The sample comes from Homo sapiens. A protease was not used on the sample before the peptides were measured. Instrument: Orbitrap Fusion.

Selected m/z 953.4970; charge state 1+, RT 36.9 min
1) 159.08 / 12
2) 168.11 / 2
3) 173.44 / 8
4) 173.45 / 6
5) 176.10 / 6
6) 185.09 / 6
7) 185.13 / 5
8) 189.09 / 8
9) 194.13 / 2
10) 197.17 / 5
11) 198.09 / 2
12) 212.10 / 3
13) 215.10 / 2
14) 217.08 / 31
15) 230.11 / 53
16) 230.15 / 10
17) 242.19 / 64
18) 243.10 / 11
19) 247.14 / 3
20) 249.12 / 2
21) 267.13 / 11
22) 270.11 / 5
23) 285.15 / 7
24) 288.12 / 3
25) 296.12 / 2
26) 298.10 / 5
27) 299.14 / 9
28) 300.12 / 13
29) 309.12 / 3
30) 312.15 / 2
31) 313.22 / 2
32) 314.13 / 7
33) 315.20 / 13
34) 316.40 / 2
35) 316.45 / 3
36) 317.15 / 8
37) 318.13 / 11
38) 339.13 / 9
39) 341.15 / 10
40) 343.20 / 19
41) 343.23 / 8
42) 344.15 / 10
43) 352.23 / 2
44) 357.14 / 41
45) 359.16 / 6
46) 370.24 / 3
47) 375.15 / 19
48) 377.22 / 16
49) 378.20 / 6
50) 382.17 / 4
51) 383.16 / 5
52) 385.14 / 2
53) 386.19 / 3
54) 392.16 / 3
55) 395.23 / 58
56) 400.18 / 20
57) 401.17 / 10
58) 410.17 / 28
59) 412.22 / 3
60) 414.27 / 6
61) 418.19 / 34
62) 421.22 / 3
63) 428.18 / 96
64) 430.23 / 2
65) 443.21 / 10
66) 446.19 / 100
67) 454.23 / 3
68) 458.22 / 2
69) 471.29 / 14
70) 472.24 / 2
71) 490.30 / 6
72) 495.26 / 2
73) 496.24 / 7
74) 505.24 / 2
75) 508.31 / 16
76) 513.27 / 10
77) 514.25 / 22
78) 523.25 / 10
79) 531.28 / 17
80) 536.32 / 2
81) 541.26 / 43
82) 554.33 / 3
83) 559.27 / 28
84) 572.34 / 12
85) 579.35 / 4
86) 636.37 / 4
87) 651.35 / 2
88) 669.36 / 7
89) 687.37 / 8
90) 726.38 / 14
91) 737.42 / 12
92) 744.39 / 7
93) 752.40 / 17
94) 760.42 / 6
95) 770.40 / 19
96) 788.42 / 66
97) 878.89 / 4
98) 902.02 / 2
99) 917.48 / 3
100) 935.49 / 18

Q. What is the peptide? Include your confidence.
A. SETGALKTF, probability 99%

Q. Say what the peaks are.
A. {"159.08": "internal TG", "185.13": "internal AL", "189.09": "a2", "212.10": "internal TGA-H2O", "217.08": "b2", "230.11": "internal TGA", "230.15": "internal KT", "242.19": "internal LK", "249.12": "y2-H2O", "267.13": "y2", "270.11": "internal ETG-H2O", "288.12": "internal ETG", "313.22": "internal ALK", "318.13": "b3", "343.20": "internal TGAL", "343.23": "internal LKT", "357.14": "b4-H2O", "359.16": "internal ETGA", "370.24": "internal GALK", "375.15": "b4", "377.22": "y3-H2O", "395.23": "y3", "414.27": "internal ALKT", "418.19": "a5", "428.18": "b5-H2O", "446.19": "b5", "490.30": "y4-H2O", "508.31": "y4", "531.28": "a6", "541.26": "b6-H2O", "559.27": "b6", "579.35": "y5", "636.37": "y6", "669.36": "b7-H2O", "687.37": "b7", "737.42": "y7", "760.42": "a8", "770.40": "b8-H2O", "788.42": "b8", "935.49": "precursor-H2O"}

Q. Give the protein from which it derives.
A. AP-2 complex subunit mu (AP2M1, Q96CW1), residues 124 to 132.

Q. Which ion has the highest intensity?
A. The annotation at m/z 446.19 is b5, which stands for the first 5 residues (SETGA), charge 1+.

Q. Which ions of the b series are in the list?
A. b2, b3, b4, b5, b6, b7 and b8.

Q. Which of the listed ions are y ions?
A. y2, y3, y4, y5, y6 and y7.